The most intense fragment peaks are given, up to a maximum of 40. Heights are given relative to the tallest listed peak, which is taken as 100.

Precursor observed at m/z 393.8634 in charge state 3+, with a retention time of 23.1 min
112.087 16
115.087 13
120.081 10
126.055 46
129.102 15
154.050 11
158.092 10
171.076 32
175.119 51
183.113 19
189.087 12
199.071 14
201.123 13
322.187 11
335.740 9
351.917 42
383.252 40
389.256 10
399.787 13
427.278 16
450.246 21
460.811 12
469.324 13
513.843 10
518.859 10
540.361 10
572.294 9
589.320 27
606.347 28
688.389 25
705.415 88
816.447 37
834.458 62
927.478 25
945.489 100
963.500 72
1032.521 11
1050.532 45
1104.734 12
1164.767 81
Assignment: ESEEVRQFR
Match probability: 0.99
Mods: none; Formula: C49H78N16O18; Calculated monoisotopic mass: 1178.5680 Da; Backbone bonds with an ion: 8 of 8; Protein match: Calpain small subunit 1 (CAPNS1, P04632); Location: 94-102; Species: Homo sapiens; Measured neutral mass: 1178.568 Da; Residues whose order the peaks leave open: none
Identified fragments:
112.087 16 immonium R-NH3
115.087 13 ?
120.081 10 immonium F
126.055 46 ?
129.102 15 ?
154.050 11 ?
158.092 10 y1-NH3
171.076 32 ?
175.119 51 y1
183.113 19 ?
189.087 12 a2
199.071 14 b2-H2O
201.123 13 ?
322.187 11 y2
335.740 9 ?
351.917 42 ?
383.252 40 ?
389.256 10 ?
399.787 13 ?
427.278 16 ?
450.246 21 y3
460.811 12 ?
469.324 13 ?
513.843 10 ?
518.859 10 ?
540.361 10 ?
572.294 9 ?
589.320 27 y4-NH3
606.347 28 y4
688.389 25 y5-NH3
705.415 88 y5
816.447 37 y6-H2O
834.458 62 y6
927.478 25 ?
945.489 100 y7-H2O
963.500 72 y7
1032.521 11 y8-H2O
1050.532 45 y8
1104.734 12 ?
1164.767 81 ?

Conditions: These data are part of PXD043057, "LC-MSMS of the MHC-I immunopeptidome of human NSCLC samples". Source organism: Homo sapiens. Sample conditions: material: lung tumor tissue; clinical group: non-small cell lung carcinoma; extract: MHC class I immunoprecipitation (W6/32), eluted peptides. Digestion enzyme: none used. Instrument of acquisition: orbitrap.